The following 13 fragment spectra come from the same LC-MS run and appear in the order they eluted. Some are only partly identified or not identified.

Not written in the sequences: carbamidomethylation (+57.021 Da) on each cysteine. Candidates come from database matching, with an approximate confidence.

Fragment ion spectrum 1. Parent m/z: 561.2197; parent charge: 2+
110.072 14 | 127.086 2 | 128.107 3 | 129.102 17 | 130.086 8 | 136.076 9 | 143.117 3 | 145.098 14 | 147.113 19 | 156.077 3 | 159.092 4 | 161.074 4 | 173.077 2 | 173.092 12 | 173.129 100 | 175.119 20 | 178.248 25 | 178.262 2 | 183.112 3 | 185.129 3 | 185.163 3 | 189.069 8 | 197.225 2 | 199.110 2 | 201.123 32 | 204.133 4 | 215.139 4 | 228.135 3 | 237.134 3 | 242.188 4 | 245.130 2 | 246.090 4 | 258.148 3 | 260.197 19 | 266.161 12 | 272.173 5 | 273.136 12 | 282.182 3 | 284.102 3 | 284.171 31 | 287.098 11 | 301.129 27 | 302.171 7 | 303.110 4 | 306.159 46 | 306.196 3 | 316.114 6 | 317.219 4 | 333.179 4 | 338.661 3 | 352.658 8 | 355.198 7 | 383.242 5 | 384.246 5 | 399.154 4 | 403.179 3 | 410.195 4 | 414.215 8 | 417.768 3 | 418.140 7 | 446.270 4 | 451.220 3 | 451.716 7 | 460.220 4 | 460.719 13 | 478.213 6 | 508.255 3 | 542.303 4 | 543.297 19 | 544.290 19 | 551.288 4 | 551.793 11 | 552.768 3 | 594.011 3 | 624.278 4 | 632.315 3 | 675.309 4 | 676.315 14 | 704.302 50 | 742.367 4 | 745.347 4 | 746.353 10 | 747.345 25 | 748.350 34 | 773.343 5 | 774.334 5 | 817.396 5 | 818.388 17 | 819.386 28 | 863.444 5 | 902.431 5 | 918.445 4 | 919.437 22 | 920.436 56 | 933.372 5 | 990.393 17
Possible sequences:
- MGGGDPEGN(deam)MR, secure, 99%
Explained peaks: 161.074 [a2] | 175.119 [y1] | 189.069 [b2] | 246.090 [b3] | 303.110 [b4] | 306.159 [y2] | 352.658 [y6²⁺] | 403.179 [y3-H2O] | 418.140 [b5] | 704.302 [y6] | 933.372 [y9] | 990.393 [y10]

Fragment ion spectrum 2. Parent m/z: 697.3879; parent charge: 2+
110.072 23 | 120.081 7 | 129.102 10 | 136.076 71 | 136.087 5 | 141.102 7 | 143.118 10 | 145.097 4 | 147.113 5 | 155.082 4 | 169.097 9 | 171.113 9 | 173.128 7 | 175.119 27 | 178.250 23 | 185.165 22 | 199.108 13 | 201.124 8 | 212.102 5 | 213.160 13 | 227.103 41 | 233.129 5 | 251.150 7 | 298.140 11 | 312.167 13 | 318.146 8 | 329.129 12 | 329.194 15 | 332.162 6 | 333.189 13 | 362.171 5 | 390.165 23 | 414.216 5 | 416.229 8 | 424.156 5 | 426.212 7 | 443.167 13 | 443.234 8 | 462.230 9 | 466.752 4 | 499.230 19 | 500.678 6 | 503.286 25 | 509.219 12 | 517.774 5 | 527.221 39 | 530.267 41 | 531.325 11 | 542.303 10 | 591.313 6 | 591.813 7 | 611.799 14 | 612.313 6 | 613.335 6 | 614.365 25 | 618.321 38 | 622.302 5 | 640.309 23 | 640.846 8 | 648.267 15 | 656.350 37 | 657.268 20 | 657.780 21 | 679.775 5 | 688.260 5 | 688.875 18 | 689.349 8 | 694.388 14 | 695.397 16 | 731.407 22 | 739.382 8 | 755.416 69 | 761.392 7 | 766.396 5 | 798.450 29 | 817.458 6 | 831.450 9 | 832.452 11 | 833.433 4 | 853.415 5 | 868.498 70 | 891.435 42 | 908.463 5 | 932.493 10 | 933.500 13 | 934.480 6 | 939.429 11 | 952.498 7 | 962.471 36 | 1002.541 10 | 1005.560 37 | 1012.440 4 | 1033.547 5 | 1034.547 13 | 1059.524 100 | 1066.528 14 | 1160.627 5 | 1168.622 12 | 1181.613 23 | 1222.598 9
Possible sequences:
- IVFTTHYGVVTR with an M+1 precursor, probable, 85%
Explained peaks: 110.072 [immonium H] | 120.081 [immonium F] | 136.076 [immonium Y] | 175.119 [y1] | 185.165 [a2] | 213.160 [b2] | 416.229 [y7²⁺] | 466.752 [y8²⁺] | 531.325 [y5] | 694.388 [y6] | 695.397 [y6 iso1] | 831.450 [y7] | 832.452 [y7 iso1] | 932.493 [y8] | 933.500 [y8 iso1] | 1033.547 [y9] | 1034.547 [y9 iso1]

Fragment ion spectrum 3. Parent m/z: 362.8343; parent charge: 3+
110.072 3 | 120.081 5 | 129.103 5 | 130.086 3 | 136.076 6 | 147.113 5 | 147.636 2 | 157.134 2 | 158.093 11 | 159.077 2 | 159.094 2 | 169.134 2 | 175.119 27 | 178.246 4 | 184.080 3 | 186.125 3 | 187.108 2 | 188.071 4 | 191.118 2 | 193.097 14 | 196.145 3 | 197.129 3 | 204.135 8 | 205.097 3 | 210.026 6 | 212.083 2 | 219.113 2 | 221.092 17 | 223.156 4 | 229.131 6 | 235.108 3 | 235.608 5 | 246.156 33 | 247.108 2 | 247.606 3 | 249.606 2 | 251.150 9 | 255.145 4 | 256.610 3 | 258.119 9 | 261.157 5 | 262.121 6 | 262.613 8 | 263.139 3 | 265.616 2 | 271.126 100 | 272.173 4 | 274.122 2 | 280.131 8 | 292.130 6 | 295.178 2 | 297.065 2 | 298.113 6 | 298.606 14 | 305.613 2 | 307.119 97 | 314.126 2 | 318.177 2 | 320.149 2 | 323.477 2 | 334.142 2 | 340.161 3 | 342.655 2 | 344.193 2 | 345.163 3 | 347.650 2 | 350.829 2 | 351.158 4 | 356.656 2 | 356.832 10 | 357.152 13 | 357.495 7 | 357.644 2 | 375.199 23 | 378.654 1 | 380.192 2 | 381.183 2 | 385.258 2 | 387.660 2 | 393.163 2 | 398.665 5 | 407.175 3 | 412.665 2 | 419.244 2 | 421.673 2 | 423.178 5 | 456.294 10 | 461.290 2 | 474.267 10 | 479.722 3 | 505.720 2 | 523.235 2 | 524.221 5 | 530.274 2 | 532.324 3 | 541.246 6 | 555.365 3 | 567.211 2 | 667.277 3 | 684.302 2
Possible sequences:
- QLAFDVEAR, carrying a calcium ion in place of two protons (+37.947 Da) at an undetermined site, probable, 90%
Explained peaks: 120.081 [immonium F] | 158.093 [y1-NH3] | 159.094 [y1-NH3 iso1] | 175.119 [y1] | 229.131 [y2-NH3] | 246.156 [y2] | 295.178 [b3-H2O] | 305.613 [y5-NH3²⁺] | 314.126 [y5²⁺] | 320.149 [y8³⁺] | 356.832 [parent-H2O³⁺] | 375.199 [y3] | 378.654 [y6-H2O²⁺] | 387.660 [y6²⁺] | 423.178 [y7²⁺] | 474.267 [y4] | 479.722 [y8²⁺]

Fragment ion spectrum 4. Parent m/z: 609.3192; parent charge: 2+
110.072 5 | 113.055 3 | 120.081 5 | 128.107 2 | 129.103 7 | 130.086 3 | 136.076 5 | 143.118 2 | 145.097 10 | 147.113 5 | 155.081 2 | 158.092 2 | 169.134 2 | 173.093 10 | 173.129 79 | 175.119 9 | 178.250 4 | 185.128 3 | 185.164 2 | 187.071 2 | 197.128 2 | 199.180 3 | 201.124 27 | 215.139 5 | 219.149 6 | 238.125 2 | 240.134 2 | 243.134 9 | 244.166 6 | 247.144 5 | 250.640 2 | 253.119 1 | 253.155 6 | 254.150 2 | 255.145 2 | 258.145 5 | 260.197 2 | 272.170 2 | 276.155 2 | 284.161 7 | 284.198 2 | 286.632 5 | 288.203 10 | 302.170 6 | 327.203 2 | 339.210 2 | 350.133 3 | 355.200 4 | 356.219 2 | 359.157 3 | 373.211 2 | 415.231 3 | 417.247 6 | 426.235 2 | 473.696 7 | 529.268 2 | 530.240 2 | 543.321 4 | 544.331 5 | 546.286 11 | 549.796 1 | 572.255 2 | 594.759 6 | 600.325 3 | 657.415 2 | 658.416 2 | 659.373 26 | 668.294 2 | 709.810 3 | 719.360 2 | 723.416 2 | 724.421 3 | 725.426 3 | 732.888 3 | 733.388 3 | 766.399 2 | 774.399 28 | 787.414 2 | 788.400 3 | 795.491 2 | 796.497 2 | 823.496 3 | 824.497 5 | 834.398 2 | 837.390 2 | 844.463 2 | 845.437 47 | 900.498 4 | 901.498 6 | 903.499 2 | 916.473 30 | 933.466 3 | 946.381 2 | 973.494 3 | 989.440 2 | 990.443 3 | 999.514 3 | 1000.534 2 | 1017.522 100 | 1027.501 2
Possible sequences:
- TVTAADIEELR, probable, 90%
Specificity: one end was not made by the enzyme
Explained peaks: 145.097 [int TA-CO] | 155.081 [int TA-H2O] | 158.092 [y1-NH3] | 173.093 [int TA] | 173.129 [a2] | 175.119 [y1] | 187.071 [int AD] | 201.124 [b2] | 215.139 [int IE-CO] | 243.134 [int IE] | 284.161 [b3-H2O] | 288.203 [y2] | 302.170 [b3] | 355.200 [b4-H2O] | 359.157 [int TAAD] | 373.211 [b4] | 417.247 [y3] | 426.235 [b5-H2O] | 546.286 [y4] | 549.796 [y10-H2O²⁺] | 659.373 [y5] | 774.399 [y6] | 845.437 [y7] | 916.473 [y8] | 999.514 [y9-H2O] | 1017.522 [y9]

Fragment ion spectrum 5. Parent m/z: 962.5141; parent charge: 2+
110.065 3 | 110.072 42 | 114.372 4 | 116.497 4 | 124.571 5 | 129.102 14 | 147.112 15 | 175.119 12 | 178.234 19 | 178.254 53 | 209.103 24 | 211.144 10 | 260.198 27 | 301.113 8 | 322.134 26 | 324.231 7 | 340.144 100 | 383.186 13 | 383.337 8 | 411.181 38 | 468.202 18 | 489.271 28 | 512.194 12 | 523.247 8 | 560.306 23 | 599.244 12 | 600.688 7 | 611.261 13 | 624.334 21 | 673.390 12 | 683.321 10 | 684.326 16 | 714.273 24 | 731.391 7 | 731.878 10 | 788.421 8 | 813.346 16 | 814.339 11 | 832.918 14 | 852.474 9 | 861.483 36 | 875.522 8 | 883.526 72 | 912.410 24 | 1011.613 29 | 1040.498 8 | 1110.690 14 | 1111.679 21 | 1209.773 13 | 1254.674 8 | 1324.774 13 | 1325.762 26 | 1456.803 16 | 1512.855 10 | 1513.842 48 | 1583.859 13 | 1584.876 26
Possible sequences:
- AMHAGMDVVKPLLAGGDIK with an M+1 precursor, secure, 99%
Explained peaks: 110.072 [immonium H] | 129.102 [y1-H2O] | 147.112 [y1] | 209.103 [int HA] | 211.144 [int PL] | 260.198 [y2] | 301.113 [int AGGD] | 322.134 [b3-H2O] | 324.231 [int PLL] | 340.144 [b3] | 383.186 [a4] | 411.181 [b4] | 468.202 [b5] | 489.271 [y5] | 560.306 [y6] | 599.244 [b6] | 673.390 [y7] | 714.273 [b7] | 813.346 [b8] | 852.474 [y17-NH3²⁺] | 883.526 [y9] | 912.410 [b9] | 1011.613 [y10] | 1040.498 [b10] | 1110.690 [y11] | 1209.773 [y12] | 1324.774 [y13] | 1512.855 [y15] | 1583.859 [y16]

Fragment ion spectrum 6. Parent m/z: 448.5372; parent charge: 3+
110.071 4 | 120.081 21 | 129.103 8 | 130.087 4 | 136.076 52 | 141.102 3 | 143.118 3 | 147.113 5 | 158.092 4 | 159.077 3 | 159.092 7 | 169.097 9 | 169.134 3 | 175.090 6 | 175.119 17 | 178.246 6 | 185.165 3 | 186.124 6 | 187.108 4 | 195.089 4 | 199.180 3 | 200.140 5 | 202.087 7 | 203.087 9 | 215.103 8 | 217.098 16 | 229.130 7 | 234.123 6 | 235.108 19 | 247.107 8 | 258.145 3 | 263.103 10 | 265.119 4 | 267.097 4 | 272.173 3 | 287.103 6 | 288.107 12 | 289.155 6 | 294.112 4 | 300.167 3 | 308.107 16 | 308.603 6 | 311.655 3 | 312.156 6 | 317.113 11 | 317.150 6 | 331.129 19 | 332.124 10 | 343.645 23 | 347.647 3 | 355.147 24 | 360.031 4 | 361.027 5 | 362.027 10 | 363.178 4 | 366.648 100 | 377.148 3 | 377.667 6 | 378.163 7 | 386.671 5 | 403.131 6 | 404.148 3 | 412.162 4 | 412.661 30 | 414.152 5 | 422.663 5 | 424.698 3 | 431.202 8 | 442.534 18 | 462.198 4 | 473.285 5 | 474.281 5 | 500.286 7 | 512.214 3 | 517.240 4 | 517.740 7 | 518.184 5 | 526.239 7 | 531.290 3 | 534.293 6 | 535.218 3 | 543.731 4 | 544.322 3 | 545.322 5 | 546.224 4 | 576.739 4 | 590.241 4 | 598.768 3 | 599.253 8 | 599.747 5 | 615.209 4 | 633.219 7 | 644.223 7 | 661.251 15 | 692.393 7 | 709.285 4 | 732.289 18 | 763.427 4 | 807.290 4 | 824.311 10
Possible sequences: unassigned

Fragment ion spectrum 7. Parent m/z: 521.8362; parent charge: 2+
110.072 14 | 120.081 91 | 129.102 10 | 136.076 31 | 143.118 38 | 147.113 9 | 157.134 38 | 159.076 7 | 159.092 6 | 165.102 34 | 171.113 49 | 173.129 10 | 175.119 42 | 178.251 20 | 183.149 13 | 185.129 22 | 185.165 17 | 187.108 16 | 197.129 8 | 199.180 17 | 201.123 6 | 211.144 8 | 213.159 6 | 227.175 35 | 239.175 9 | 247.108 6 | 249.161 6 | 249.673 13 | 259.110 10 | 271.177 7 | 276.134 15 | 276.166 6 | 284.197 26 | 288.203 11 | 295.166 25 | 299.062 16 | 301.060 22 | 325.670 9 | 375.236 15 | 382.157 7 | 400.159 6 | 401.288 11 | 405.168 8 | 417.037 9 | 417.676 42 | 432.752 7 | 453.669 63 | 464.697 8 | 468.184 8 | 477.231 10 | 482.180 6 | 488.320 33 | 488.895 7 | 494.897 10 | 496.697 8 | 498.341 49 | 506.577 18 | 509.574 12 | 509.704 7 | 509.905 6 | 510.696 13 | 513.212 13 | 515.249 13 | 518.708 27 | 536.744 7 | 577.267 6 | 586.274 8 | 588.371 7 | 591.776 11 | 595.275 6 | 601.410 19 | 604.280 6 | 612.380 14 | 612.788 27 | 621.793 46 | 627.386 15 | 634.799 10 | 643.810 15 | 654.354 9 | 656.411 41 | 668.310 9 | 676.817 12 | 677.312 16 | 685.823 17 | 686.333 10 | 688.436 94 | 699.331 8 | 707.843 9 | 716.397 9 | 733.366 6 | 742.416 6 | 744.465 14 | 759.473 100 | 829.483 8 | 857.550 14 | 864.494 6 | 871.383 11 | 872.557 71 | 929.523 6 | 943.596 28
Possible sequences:
- VALASILVTR, secure, 99%
Explained peaks: 143.118 [a2] | 171.113 [b2] | 175.119 [y1] | 276.166 [y2] | 284.197 [b3] | 375.236 [y3] | 488.320 [y4] | 601.410 [y5] | 688.436 [y6] | 759.473 [y7] | 872.557 [y8] | 943.596 [y9]

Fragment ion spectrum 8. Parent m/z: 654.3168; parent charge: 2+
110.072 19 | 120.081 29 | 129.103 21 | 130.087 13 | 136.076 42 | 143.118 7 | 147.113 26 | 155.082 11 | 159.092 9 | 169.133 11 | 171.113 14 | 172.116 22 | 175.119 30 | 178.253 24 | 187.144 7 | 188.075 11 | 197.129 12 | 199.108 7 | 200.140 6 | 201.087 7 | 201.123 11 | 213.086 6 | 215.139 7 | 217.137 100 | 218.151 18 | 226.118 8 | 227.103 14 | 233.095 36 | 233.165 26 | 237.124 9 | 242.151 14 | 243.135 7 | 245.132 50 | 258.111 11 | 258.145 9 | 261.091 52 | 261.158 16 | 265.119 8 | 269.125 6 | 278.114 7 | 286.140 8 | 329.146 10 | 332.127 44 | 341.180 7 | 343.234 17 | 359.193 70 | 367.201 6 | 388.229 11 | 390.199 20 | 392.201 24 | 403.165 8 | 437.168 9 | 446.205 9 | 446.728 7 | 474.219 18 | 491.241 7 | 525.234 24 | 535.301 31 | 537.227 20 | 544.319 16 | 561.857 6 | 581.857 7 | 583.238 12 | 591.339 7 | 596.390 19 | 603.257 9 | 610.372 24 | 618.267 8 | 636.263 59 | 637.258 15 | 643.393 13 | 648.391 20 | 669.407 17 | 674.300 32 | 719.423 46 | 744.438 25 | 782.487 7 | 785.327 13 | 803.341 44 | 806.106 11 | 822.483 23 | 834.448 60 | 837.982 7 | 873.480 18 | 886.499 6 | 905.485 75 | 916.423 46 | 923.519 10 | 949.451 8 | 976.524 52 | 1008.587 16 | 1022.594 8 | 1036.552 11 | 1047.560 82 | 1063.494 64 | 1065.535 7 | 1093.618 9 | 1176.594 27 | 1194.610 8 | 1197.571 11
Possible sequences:
- MLFLEAEDPDK, secure, 99%
Specificity: one end was not made by the enzyme
Explained peaks: 120.081 [immonium F] | 129.103 [y1-H2O] | 130.087 [y1-NH3] | 147.113 [y1] | 217.137 [a2] | 245.132 [b2] | 341.180 [y3-H2O] | 359.193 [y3] | 392.201 [b3] | 474.219 [y4] | 603.257 [y5] | 674.300 [y6] | 785.327 [y7-H2O] | 803.341 [y7] | 916.423 [y8] | 1063.494 [y9]

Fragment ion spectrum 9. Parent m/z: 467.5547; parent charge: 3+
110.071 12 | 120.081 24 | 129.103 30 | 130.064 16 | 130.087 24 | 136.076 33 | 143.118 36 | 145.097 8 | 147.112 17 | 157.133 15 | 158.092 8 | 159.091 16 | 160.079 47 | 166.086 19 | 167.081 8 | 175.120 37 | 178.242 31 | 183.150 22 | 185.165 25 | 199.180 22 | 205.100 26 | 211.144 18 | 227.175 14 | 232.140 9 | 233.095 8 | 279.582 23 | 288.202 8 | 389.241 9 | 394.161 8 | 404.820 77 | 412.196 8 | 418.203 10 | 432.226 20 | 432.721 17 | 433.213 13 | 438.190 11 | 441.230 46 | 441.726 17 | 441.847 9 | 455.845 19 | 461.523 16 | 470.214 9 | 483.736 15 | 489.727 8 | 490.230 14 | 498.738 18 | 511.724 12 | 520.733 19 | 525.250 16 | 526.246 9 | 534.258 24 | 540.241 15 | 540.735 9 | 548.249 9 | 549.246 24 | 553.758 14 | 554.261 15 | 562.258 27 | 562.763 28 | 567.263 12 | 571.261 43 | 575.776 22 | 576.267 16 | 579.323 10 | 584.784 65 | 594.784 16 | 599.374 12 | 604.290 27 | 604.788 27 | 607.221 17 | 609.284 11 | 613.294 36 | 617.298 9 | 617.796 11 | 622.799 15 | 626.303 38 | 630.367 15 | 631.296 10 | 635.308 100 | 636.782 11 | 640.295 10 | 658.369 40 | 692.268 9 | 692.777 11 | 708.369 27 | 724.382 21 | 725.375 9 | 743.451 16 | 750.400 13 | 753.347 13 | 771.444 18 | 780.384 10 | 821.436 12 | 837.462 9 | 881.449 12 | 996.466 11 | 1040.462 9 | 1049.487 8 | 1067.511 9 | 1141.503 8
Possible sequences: no reliable match

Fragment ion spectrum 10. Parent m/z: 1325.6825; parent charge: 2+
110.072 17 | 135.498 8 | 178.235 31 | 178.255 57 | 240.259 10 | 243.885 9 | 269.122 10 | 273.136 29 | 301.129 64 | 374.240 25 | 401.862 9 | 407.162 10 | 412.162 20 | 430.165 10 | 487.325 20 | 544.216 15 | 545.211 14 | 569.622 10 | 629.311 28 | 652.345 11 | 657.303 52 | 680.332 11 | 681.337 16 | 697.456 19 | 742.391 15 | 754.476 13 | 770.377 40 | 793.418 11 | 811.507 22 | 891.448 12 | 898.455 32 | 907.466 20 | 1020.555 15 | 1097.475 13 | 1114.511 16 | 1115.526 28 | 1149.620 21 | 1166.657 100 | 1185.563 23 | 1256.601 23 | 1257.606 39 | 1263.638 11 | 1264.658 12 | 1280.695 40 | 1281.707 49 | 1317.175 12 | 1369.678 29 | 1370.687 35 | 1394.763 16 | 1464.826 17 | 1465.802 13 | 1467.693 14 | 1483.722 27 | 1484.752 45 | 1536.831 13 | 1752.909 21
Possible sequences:
- HYENLLQTDAAIN(deam)PGNSGGPLLNLK, uncertain, 55%
- HYENLLQTDAAINPGNSGGPLLNLK with an M+1 precursor, outside chance, 30%
- HYENLLQTDAAINPGN(deam)SGGPLLNLK, outside chance, 10%
Explained peaks (top candidate): 110.072 [immonium H] | 269.122 [int PGN] | 273.136 [a2] | 301.129 [b2] | 374.240 [y3] | 412.162 [b3-H2O] | 430.165 [b3] | 487.325 [y4] | 544.216 [b4] | 657.303 [b5] | 697.456 [y6] | 742.391 [a6] | 754.476 [y7] | 770.377 [b6] | 811.507 [y8] | 898.455 [b7] | 1097.475 [b9-NH3] | 1114.511 [b9] | 1149.620 [y12-NH3] | 1166.657 [y12] | 1185.563 [b10] | 1256.601 [b11] | 1264.658 [y13-NH3] | 1317.175 [parent-NH3²⁺] | 1369.678 [b12] | 1370.687 [b12 iso1] | 1394.763 [y14] | 1465.802 [y15] | 1467.693 [b13-NH3] | 1536.831 [y16] | 1752.909 [y18]

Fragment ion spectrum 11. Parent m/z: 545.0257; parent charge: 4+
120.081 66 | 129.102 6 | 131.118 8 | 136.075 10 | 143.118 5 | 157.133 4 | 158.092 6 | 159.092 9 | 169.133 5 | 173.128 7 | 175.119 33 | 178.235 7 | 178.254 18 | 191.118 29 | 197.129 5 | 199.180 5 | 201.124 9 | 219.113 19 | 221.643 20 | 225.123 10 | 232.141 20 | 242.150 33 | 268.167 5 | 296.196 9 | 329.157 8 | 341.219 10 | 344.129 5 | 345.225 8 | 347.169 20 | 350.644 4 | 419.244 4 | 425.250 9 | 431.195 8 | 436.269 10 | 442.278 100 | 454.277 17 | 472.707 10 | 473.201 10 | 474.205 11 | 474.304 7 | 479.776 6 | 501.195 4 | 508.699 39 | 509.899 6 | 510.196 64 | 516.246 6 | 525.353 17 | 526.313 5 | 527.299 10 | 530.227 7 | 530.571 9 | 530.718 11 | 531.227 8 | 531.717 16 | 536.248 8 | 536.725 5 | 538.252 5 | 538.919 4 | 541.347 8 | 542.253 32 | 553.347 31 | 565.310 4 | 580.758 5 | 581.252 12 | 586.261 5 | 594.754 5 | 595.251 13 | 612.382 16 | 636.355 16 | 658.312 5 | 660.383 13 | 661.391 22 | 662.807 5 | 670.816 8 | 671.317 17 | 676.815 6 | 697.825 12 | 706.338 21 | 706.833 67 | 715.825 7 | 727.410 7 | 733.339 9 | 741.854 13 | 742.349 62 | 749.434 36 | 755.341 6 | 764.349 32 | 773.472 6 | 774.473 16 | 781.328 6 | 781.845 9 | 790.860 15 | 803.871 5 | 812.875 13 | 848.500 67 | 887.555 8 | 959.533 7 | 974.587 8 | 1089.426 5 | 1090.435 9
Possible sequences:
- RPVTVPPDMTIEEAALLMR with a calcium ion in place of two protons (+37.947 Da) (unlocalised), uncertain, 40%
Explained peaks: 158.092 [y1-NH3] | 175.119 [y1] | 419.244 [y3] | 436.269 [b4-H2O] | 454.277 [b4] | 525.353 [a5] | 553.347 [b5] | 658.312 [y11²⁺] | 715.825 [y12²⁺] | 755.341 [y13-H2O²⁺] | 764.349 [y13²⁺] | 803.871 [y14-H2O²⁺] | 812.875 [y14²⁺]

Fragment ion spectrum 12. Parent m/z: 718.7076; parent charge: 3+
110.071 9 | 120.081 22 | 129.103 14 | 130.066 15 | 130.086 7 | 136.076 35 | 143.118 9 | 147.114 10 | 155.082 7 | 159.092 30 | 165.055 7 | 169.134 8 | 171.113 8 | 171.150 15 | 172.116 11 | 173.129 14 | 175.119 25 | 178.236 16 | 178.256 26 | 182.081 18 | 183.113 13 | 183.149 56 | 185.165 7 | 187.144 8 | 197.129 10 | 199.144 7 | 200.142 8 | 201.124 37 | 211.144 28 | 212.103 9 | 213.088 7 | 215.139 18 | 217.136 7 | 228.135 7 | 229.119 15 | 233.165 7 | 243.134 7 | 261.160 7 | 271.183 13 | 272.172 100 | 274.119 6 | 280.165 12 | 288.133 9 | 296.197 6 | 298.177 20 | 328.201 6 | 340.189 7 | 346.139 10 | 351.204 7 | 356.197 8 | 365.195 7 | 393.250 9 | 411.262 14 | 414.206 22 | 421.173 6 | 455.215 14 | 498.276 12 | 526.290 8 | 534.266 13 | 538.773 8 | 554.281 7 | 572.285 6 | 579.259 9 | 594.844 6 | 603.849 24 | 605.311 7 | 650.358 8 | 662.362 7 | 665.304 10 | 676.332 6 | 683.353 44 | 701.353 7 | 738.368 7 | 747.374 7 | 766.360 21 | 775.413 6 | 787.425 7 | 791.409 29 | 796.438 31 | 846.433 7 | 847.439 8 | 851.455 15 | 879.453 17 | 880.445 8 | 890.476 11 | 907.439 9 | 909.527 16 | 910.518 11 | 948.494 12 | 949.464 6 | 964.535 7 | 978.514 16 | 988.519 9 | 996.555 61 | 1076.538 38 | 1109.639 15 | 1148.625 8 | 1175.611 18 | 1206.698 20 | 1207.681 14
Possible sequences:
- HLNPSLEVEGVVLTMFDPR with an M+1 precursor, secure, 99%
Explained peaks: 110.071 [immonium H] | 120.081 [immonium F] | 175.119 [y1] | 272.172 [y2] | 280.165 [int PSL-H2O] | 298.177 [int PSL] | 365.195 [b3] | 526.290 [int PSLEV] | 534.266 [y4] | 538.773 [b10²⁺] | 662.362 [b6] | 665.304 [y5] | 766.360 [y6] | 791.409 [b7] | 846.433 [y15²⁺] | 879.453 [y7] | 890.476 [b8] | 978.514 [y8] | 1076.538 [b10] | 1175.611 [b11]

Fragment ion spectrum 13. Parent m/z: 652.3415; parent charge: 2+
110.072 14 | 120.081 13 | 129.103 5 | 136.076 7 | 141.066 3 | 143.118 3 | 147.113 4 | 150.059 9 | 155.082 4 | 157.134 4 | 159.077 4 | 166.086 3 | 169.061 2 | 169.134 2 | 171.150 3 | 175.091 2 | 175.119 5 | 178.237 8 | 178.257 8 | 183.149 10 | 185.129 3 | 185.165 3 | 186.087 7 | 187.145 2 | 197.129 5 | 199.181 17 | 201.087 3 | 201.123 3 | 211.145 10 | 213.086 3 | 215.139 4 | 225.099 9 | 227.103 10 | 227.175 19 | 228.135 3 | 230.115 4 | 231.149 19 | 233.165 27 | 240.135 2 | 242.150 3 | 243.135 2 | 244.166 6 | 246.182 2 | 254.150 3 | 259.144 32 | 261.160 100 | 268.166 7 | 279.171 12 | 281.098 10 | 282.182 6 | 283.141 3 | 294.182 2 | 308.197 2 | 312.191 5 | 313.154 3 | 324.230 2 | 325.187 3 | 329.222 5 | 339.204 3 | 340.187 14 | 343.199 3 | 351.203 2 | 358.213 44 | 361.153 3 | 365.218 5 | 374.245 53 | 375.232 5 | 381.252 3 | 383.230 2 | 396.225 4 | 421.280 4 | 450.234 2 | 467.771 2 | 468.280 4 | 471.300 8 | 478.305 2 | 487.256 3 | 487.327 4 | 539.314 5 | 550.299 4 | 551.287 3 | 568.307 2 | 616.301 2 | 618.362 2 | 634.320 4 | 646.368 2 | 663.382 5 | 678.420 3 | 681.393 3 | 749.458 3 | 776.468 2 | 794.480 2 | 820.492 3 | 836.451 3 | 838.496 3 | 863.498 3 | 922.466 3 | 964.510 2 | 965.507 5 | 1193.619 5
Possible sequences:
- ANPLATILSAAMM, probable, 90%
Specificity: one end was not made by the enzyme
Explained peaks: 150.059 [y1] | 169.061 [b2-NH3] | 186.087 [b2] | 281.098 [y2] | 283.141 [b3] | 396.225 [b4] | 450.234 [b5-NH3] | 550.299 [b6-H2O] | 551.287 [b6-NH3] | 568.307 [b6] | 663.382 [b7-H2O] | 681.393 [b7] | 776.468 [b8-H2O] | 794.480 [b8] | 863.498 [b9-H2O]

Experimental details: Sampled organism(s): Moorella thermoacetica ATCC 39073. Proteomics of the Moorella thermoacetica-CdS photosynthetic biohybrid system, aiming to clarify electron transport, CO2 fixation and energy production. Proteolysis was carried out with trypsin. Peptides were fragmented with HCD and the spectra were recorded on Orbitrap Fusion Lumos.